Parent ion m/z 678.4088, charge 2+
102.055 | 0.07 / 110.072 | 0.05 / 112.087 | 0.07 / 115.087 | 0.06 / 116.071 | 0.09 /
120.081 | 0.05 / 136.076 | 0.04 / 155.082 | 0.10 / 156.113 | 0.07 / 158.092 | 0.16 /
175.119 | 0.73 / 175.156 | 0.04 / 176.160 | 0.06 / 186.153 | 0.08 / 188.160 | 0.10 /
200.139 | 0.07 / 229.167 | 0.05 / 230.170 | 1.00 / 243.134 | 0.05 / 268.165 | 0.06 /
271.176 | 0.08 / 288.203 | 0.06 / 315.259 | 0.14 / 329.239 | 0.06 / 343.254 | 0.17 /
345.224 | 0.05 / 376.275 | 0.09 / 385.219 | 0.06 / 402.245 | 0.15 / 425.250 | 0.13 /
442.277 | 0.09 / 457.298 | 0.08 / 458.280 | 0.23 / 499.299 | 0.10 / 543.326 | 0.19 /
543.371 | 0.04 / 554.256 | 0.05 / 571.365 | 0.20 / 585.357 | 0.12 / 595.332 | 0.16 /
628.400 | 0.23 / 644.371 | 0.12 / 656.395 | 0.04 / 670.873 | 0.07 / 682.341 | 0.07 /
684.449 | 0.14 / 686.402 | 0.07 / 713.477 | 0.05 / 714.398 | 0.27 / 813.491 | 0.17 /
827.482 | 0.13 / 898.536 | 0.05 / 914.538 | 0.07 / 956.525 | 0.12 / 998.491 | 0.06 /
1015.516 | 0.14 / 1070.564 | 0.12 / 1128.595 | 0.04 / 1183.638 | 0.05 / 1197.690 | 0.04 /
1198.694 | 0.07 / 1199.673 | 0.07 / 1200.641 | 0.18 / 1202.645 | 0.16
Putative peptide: [TMT6plex]-K[Succinyl]IIETPGIR, 0.90
Modified residues: a TMT 6/10/11-plex tag on the N-terminus and succinylation on K1
Calculated mass: 1354.8023 Da
Precursor error: +0.5 ppm
Matched intensity: 46%
From protein: Leucine-rich PPR motif-containing protein, mitochondrial (Lrpprc, Q6PB66)
Protein positions: 908-916
Species: Mus musculus
Neutral mass: 1354.803 Da
Order not shown by the fragments: none
Ion assignments:
102.055 | 0.07 <immonium E> / 110.072 | 0.05 <?> / 112.087 | 0.07 <immonium R-17> / 115.087 | 0.06 <?> / 116.071 | 0.09 <?> /
120.081 | 0.05 <?> / 136.076 | 0.04 <?> / 155.082 | 0.10 <?> / 156.113 | 0.07 <?> / 158.092 | 0.16 <y1-17> /
175.119 | 0.73 <y1> / 175.156 | 0.04 <?> / 176.160 | 0.06 <?> / 186.153 | 0.08 <?> / 188.160 | 0.10 <?> /
200.139 | 0.07 <?> / 229.167 | 0.05 <?> / 230.170 | 1.00 <tag ion> / 243.134 | 0.05 <?> / 268.165 | 0.06 <int PGI> /
271.176 | 0.08 <y2-17> / 288.203 | 0.06 <y2> / 315.259 | 0.14 <?> / 329.239 | 0.06 <?> / 343.254 | 0.17 <?> /
345.224 | 0.05 <y3> / 376.275 | 0.09 <?> / 385.219 | 0.06 <?> / 402.245 | 0.15 <?> / 425.250 | 0.13 <y4-17> /
442.277 | 0.09 <y4> / 457.298 | 0.08 <?> / 458.280 | 0.23 <b1> / 499.299 | 0.10 <?> / 543.326 | 0.19 <y5> /
543.371 | 0.04 <a2> / 554.256 | 0.05 <?> / 571.365 | 0.20 <b2> / 585.357 | 0.12 <?> / 595.332 | 0.16 <?> /
628.400 | 0.23 <?> / 644.371 | 0.12 <?> / 656.395 | 0.04 <?> / 670.873 | 0.07 <?> / 682.341 | 0.07 <?> /
684.449 | 0.14 <b3> / 686.402 | 0.07 <?> / 713.477 | 0.05 <?> / 714.398 | 0.27 <?> / 813.491 | 0.17 <b4> /
827.482 | 0.13 <?> / 898.536 | 0.05 <y8> / 914.538 | 0.07 <b5> / 956.525 | 0.12 <?> / 998.491 | 0.06 <?> /
1015.516 | 0.14 <?> / 1070.564 | 0.12 <?> / 1128.595 | 0.04 <?> / 1183.638 | 0.05 <?> / 1197.690 | 0.04 <?> /
1198.694 | 0.07 <?> / 1199.673 | 0.07 <?> / 1200.641 | 0.18 <?> / 1202.645 | 0.16 <?>

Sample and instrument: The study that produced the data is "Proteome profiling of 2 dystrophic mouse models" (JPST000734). The sample originates from Mus musculus. Recorded for this sample: strain: C57BL/6 background; material: tibialis anterior muscle; health: mixed: healthy and Duchenne muscular dystrophy models; multiplexed genotypes: wild type, mdx, mdx52 (3 mice each); fraction: IEF fraction 51. The peptides result from digestion with trypsin. The mass spectrometer used was Q Exactive, with HCD as the fragmentation method.